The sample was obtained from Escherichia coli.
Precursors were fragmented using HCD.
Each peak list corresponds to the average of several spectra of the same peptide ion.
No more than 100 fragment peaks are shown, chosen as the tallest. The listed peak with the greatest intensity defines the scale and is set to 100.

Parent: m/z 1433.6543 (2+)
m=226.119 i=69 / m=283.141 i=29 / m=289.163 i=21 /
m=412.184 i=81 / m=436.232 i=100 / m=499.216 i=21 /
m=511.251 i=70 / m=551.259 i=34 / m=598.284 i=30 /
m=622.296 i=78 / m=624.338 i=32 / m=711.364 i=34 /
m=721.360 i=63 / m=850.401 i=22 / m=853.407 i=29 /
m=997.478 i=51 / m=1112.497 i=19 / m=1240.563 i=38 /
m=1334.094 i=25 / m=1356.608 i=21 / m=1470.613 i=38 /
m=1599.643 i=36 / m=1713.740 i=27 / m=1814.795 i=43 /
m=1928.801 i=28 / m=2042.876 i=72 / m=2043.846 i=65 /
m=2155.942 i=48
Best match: ISPQGEVINDTLEDDQDFEVADFNR (high, 99%)
Chemical formula: C122H184N32O48
Theoretical neutral mass: 2865.2941 Da
Share of listed intensity explained: 84%
What each peak is: 226.119 int(PQ) | 283.141 int(PQG) | 289.163 y(2) | 412.184 int(PQGE) | 436.232 y(3) | 511.251 int(PQGEV) | 551.259 y(4) | 622.296 y(5) | 624.338 int(PQGEVI) | 711.364 b(7) | 721.360 y(6) | 850.401 y(7) | 997.478 y(8) | 1112.497 y(9) | 1240.563 y(10) | 1470.613 y(12) | 1599.643 y(13) | 1928.801 y(16) | 2042.876 y(17) | 2043.846 y(17) isotope | 2155.942 y(18)